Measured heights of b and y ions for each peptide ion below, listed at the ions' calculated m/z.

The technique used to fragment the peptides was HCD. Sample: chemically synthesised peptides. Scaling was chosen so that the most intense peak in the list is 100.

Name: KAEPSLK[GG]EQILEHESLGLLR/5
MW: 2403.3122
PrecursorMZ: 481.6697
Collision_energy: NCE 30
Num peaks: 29
144.6051 3 y2^2
175.1190 33 y1
200.1394 6 b2
201.1472 8 y3^2
288.2030 98 y2
329.1819 47 b3
401.2871 30 y3
426.2347 10 b4
434.7480 5 b7^2
451.2575 4 b11^3
458.3085 100 y4
462.7667 43 y8^2
499.2693 9 b8^2
513.2667 27 b5
527.2880 14 y9^2
563.2986 13 b9^2
571.3926 9 y5
583.8300 67 y10^2
593.6635 13 y14^3
611.9829 9 b15^3
626.3508 34 b6
631.3582 12 y15^3
640.3721 22 y11^2
658.4246 34 y6
787.4672 30 y7
868.4887 6 b7
917.4707 7 b15^2
924.5261 11 y8
1053.5687 6 y9

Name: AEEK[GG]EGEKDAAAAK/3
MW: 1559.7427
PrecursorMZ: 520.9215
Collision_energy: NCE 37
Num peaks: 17
147.1128 100 y1
201.0870 83 b2
218.1499 63 y2
289.1870 38 y3
337.6952 15 y7^2
360.2242 32 y4
430.7273 19 y9^2
431.2613 61 y5
495.2485 23 y10^2
546.2882 60 y6
572.2675 20 b4
616.3175 51 y11^2
674.3832 23 y7
680.8388 46 y12^2
745.3601 25 y13^2
860.4472 74 y9
989.4898 63 y10

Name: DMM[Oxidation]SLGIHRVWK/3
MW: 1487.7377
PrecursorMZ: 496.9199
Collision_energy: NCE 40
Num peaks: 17
147.1128 100 y1
247.0747 17 b2
333.1921 30 y2
363.2139 31 y5^2
394.1101 7 b3
419.7560 10 y6^2
432.2605 10 y3
448.2667 48 y7^2
504.8087 25 y8^2
548.3247 31 y9^2
588.3616 34 y4
621.8424 14 y10^2
725.4205 70 y5
838.5046 11 y6
895.5261 76 y7
1008.6102 13 y8
1095.6422 8 y9

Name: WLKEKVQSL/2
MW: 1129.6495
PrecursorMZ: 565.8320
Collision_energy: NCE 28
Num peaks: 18
132.1019 6 y1
219.1339 23 y2
300.1707 26 b2
347.1925 6 y3
416.2504 26 y7^2
428.2656 2 b3
446.2609 2 y4
456.7687 8 b7^2
472.7924 14 y8^2
500.2847 13 b8^2
557.3082 63 b4
574.3559 11 y5
685.4032 7 b5
703.3985 33 y6
784.4716 9 b6
831.4935 100 y7
912.5302 11 b7
944.5775 23 y8

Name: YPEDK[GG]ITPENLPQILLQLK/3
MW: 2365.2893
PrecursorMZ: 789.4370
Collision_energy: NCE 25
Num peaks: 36
147.1128 2 y1
260.1969 3 y2
261.1234 1 b2
388.2554 4 y3
390.1660 1 b3
476.8131 73 y8^2
481.2349 3 b7^2
501.3395 7 y4
505.1929 2 b4
533.3552 5 y9^2
594.2826 4 b9^2
614.4236 8 y5
651.3041 19 b10^2
703.4243 18 y12^2
707.8461 46 b11^2
727.5076 9 y6
747.3308 2 b5
753.9481 5 y13^2
756.3724 2 b12^2
820.4017 2 b13^2
855.5662 6 y7
860.4149 7 b6
876.9438 3 b14^2
933.4858 2 b15^2
952.6190 100 y8
961.4625 18 b7
990.0278 1 b16^2
1053.5939 1 y17^2
1054.0571 2 b17^2
1065.7030 3 y9
1102.1202 1 y18^2
1179.7460 4 y10
1187.5579 3 b9
1301.6008 4 b10
1405.8413 3 y12
1414.6849 15 b11

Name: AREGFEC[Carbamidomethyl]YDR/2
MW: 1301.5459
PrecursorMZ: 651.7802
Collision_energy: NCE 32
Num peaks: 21
175.1190 100 y1
228.1455 14 b2
290.1459 5 y2
345.6639 2 b6^2
357.1881 7 b3
414.2096 3 b4
425.6793 3 b7^2
445.1791 2 y6^2
453.2092 7 y3
561.2780 8 b5
564.7244 2 b9^2
613.2399 30 y4
616.2617 6 y9^2
690.3206 33 b6
742.2825 16 y5
850.3512 16 b7
889.3509 8 y6
946.3723 30 y7
1013.4146 7 b8
1075.4149 38 y8
1128.4415 56 b9

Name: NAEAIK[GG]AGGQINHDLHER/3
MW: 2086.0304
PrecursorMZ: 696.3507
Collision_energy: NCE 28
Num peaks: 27
175.1190 5 y1
186.0873 37 b2
304.1616 2 y2
315.1299 27 b3
386.1670 34 b4
441.2205 5 y3
460.7203 4 y7^2
499.2511 6 b5
517.2623 7 y8^2
554.3045 11 y4
609.8024 5 y10^2
638.3130 41 y11^2
669.3315 10 y5
673.8316 79 y12^2
741.3890 3 b6
767.3738 3 b14^2
794.9006 100 y13^2
806.3904 19 y6
812.4261 3 b7
851.4426 67 y14^2
886.9612 91 y15^2
920.4333 31 y7
951.4825 51 y16^2
987.0010 8 y17^2
1033.5173 16 y8
1275.6189 6 y11
1346.6560 8 y12

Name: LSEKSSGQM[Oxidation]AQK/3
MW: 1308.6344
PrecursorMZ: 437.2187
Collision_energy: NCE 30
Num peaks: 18
147.1128 21 y1
201.1234 14 b2
275.1714 6 y2
345.1768 7 b7^2
346.2085 11 y3
409.2061 1 b8^2
482.7238 3 b9^2
490.7451 48 y9^2
493.2439 16 y4
555.2664 20 y10^2
598.7824 100 y11^2
621.3025 2 y5
678.3239 13 y6
689.3464 2 b7
765.3560 21 y7
817.4050 6 b8
852.3880 58 y8
980.4830 10 y9

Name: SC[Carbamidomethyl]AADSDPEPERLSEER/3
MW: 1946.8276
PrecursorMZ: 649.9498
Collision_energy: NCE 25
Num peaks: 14
175.1190 1 y1
248.0699 31 b2
304.1616 3 y2
319.1071 17 b3
390.1442 7 b4
505.1711 4 b5
508.2620 4 y8^2
621.3097 64 y10^2
678.8231 5 y11^2
707.2301 4 b7
722.3392 19 y12^2
779.8526 34 y13^2
815.3712 56 y14^2
850.8897 100 y15^2

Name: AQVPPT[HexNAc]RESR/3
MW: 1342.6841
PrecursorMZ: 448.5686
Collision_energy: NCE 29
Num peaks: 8
175.1190 2 y1
200.1030 44 b2
262.1510 9 y2
299.1714 4 b3
474.7409 5 y6^2
523.2673 100 y7^2
572.8015 57 y8^2
636.8307 2 y9^2

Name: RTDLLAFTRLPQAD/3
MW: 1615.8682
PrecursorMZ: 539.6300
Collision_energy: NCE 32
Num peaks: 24
134.0448 32 y1
205.0819 32 y2
258.1561 1 b2
300.1792 3 b5^2
333.1405 2 y3
335.6978 4 b6^2
373.1830 26 b3
430.1932 14 y4
459.7558 2 b8^2
486.2671 63 b4
537.8063 57 b9^2
543.2773 4 y5
594.3484 35 b10^2
599.3511 49 b5
642.8748 6 b11^2
670.3882 40 b6
699.3784 7 y6
706.9041 100 b12^2
742.4226 14 b13^2
800.4261 18 y7
817.4567 4 b7
918.5043 1 b8
947.4945 15 y8
1018.5316 9 y9